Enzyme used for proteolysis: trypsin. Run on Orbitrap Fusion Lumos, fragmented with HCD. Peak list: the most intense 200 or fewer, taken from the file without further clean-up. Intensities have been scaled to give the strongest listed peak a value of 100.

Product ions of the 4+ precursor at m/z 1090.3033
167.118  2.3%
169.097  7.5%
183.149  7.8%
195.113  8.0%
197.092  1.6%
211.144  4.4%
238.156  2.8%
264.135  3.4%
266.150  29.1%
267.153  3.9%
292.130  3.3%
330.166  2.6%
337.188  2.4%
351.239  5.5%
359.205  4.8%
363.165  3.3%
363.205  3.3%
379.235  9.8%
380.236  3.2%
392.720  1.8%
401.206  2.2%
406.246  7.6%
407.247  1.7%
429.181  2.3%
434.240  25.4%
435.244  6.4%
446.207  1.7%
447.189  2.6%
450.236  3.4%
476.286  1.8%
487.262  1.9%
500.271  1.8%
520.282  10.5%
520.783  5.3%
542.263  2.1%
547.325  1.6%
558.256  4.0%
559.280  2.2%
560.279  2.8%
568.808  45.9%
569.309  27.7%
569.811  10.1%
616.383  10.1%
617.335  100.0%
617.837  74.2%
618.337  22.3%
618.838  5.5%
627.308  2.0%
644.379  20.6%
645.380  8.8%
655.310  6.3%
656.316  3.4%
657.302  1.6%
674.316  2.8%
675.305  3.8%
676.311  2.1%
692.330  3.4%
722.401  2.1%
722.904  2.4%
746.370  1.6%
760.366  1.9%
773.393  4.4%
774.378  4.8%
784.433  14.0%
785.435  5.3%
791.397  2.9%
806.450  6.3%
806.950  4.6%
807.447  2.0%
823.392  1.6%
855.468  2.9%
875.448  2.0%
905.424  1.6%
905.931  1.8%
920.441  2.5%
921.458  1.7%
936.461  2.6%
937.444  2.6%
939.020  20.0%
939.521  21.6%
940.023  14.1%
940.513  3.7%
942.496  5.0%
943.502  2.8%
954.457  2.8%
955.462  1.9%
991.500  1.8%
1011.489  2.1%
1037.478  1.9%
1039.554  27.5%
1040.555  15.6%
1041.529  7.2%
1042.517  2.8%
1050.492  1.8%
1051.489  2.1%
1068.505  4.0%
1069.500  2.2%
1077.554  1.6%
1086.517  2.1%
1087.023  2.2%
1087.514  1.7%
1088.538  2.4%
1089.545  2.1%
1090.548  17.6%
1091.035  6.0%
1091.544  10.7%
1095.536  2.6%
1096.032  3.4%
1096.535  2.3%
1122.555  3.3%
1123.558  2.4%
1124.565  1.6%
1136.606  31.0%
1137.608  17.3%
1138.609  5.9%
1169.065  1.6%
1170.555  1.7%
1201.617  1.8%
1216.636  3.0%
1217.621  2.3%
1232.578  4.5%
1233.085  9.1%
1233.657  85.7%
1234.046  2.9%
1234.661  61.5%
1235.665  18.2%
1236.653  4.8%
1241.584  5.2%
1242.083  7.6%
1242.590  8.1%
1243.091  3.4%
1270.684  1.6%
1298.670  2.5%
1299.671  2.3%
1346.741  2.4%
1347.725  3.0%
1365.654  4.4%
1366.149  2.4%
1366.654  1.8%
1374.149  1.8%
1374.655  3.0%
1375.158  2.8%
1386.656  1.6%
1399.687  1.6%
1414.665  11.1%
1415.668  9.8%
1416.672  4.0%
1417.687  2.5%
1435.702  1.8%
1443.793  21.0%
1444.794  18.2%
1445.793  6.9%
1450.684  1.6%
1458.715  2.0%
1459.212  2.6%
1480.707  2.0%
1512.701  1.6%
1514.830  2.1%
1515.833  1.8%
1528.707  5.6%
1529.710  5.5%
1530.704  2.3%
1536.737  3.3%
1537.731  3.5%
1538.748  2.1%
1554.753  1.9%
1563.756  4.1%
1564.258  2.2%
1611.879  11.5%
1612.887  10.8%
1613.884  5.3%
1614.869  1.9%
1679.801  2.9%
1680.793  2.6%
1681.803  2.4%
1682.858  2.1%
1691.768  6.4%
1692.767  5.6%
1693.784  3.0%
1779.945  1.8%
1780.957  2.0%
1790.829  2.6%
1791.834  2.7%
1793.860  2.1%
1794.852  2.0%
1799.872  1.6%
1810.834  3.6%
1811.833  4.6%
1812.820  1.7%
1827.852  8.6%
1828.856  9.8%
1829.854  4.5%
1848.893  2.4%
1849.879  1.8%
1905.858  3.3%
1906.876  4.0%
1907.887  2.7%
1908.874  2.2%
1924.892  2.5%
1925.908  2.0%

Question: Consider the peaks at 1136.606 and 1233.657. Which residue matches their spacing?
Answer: With a residue mass of 97.053, proline (P) matches the gap of 97.051.

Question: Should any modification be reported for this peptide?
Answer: No, nothing to report.

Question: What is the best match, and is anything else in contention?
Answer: QYATLDVYNPFETREPPPAYEPPAPAPLPPPSAPSLQPSR (99%)

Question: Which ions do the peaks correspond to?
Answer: 167.118 = int PP-CO, 169.097 = int PA, 183.149 = int PL-CO, 195.113 = int PP, 211.144 = int PL, 264.135 = a2, 266.150 = int PPA, 267.153 = int PPA iso1, 292.130 = b2, 330.166 = int TLD, 337.188 = int PAPA, 359.205 = y3, 363.165 = b3, 363.205 = int PPPA, 379.235 = int PAPL, 380.236 = int PAPL iso1, 392.720 = y7++, 401.206 = int ATLD, 434.240 = int PPAPA, 435.244 = int PPAPA iso1, 446.207 = b4-H2O, 447.189 = b4-NH3, 450.236 = int PPPSA, 476.286 = int PAPLP, 487.262 = y4, 520.282 = y10++, 520.783 = y10++ iso1, 547.325 = int PAPAPL, 558.256 = int PPAYE, 559.280 = b5-H2O, 560.279 = b5-NH3, 568.808 = y11++, 569.309 = y11++ iso1, 569.811 = y11++ iso2, 617.335 = y12++, 617.837 = y12++ iso1, 618.337 = y12++ iso2, 618.838 = y12++ iso3, 655.310 = int PPPAYE, 656.316 = int PPPAYE iso1, 674.316 = b6-H2O, 675.305 = b6-NH3, 676.311 = b6-NH3 iso1, 692.330 = b6, 722.401 = y14++, 722.904 = y14++ iso1, 760.366 = int PFETRE, 773.393 = b7-H2O, 774.378 = b7-NH3, 784.433 = y7, 785.435 = y7 iso1, 791.397 = b7, 806.450 = y16++, 806.950 = y16++ iso1, 807.447 = y16++ iso2, 855.468 = y8, 905.424 = b15-H2O++, 905.931 = b15-H2O++ iso1, 936.461 = b8-H2O, 937.444 = b8-NH3, 939.020 = y19++, 939.521 = y19++ iso1, 940.023 = y19++ iso2, 942.496 = y9, 943.502 = y9 iso1, 954.457 = b8, 955.462 = b8 iso1, 1011.489 = b17++, 1039.554 = y10, 1040.555 = y10 iso1, 1050.492 = b9-H2O, 1051.489 = b9-NH3, 1068.505 = b9, 1069.500 = b9 iso1, 1086.517 = b19-H2O++, 1087.023 = b19-H2O++ iso1, 1095.536 = b19++, 1096.032 = b19++ iso1, 1096.535 = b19++ iso2, 1136.606 = y11, 1137.608 = y11 iso1, 1138.609 = y11 iso2, 1216.636 = y12-NH3, 1232.578 = b21-H2O++, 1233.085 = b21-NH3++, 1233.657 = y12, 1234.661 = y12 iso1, 1235.665 = y12 iso2, 1241.584 = b21++, 1242.083 = b21++ iso1, 1242.590 = b21++ iso2, 1243.091 = b21++ iso3, 1346.741 = y13, 1365.654 = b24-NH3++, 1366.149 = b24-NH3++ iso1, 1366.654 = b24-NH3++ iso2, 1374.149 = b24++, 1374.655 = b24++ iso1, 1375.158 = b24++ iso2, 1443.793 = y14, 1444.794 = y14 iso1, 1445.793 = y14 iso2, 1514.830 = y15, 1515.833 = y15 iso1, 1554.753 = b28-NH3++, 1611.879 = y16, 1612.887 = y16 iso1, 1613.884 = y16 iso2, 1799.872 = a15, 1810.834 = b15-NH3, 1811.833 = b15-NH3 iso1, 1827.852 = b15, 1828.856 = b15 iso1, 1829.854 = b15 iso2, 1924.892 = b16, 1925.908 = b16 iso1

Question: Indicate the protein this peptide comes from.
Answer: Secretory carrier-associated membrane protein 3 (SCAMP3, O14828), residues 34 to 73.

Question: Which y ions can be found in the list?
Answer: y3, y4, y7, y8, y9, y10, y11, y12, y13, y14, y15, y16 and y19.